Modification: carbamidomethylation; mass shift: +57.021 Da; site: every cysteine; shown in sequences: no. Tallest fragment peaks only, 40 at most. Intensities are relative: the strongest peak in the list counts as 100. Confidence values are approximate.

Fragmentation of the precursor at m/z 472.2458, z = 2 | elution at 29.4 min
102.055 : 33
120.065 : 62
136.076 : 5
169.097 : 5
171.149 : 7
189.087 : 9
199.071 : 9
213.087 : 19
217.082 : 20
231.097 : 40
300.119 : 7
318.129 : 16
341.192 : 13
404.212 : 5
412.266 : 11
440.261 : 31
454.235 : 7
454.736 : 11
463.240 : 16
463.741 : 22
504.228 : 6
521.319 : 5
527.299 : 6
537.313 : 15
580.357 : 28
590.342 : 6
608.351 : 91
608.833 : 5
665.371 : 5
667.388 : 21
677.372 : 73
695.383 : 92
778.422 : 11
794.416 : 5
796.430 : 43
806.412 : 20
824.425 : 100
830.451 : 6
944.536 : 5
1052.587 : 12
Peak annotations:
102.055,y1-H2O
120.065,y1
169.097,internal PA
189.087,internal SE-CO
199.071,internal SE-H2O
217.082,internal SE
231.097,y2-H2O
318.129,y3-H2O
341.192,b3
412.266,a4
440.261,b4
463.240,parent-H2O 2+
504.228,y5
521.319,internal PRVPA
537.313,b5
580.357,a6
590.342,b6-H2O
608.351,b6
667.388,a7
677.372,b7-H2O
695.383,b7
796.430,a8
806.412,b8-H2O
824.425,b8
Top candidate: SPRVPASET
Confidence: 99%
Modifications: none
Molecular formula: C39H66N12O15
Mass error: -0.0 ppm
Intensity explained: 85%
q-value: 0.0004
Order not shown by the fragments: S1-R3

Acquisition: Organism: Homo sapiens. Experimental condition: strain: Jurkat; material: cells; health: T-cell acute lymphoblastic leukemia; treatment: lysis with sodium deoxycholate; dose: 0.25% (w/v); extract: HLA class I immunoprecipitation (W6/32); fraction: pooled even fractions. Sample preparation did not include digestion with a protease. The data come from Orbitrap Fusion Lumos.